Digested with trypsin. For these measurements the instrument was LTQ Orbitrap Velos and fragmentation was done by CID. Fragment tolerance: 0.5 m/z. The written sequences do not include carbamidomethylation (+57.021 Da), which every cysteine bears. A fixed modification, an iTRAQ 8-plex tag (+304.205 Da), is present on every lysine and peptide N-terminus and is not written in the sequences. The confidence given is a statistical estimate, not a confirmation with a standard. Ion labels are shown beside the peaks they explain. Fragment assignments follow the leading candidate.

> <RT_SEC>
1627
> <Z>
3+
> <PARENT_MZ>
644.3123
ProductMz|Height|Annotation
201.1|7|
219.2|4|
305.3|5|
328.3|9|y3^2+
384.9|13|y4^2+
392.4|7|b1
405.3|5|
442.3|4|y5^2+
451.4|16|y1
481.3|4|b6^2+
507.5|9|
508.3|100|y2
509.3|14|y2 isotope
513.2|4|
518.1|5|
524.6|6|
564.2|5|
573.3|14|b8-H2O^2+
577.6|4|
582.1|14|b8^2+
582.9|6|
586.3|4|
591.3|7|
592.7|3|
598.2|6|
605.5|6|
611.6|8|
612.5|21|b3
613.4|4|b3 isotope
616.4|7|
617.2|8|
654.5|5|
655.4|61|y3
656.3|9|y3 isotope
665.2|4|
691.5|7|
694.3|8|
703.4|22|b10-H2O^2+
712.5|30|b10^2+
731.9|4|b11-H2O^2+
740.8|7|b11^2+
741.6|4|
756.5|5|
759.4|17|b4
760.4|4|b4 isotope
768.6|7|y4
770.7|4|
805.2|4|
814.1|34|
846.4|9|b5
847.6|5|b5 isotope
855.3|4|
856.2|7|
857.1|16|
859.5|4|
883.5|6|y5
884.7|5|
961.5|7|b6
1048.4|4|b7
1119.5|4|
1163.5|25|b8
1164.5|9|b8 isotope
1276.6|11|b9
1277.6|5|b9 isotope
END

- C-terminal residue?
  Lysine, i.e. K.

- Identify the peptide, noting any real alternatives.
  SGYM[Oxidation]SDSDLM[Oxidation]GK
Confidence in the match: very high, 99%

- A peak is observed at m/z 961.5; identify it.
  Ion: b6. m/z: 961.5. Corresponds to the first 6 residues (SGYMSD), charge 1+.

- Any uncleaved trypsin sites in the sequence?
  None were missed.

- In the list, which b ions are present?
  b1, b3, b4, b5, b6, b7, b8, b9, b10 and b11.

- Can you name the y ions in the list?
  y1, y2, y3, y4 and y5.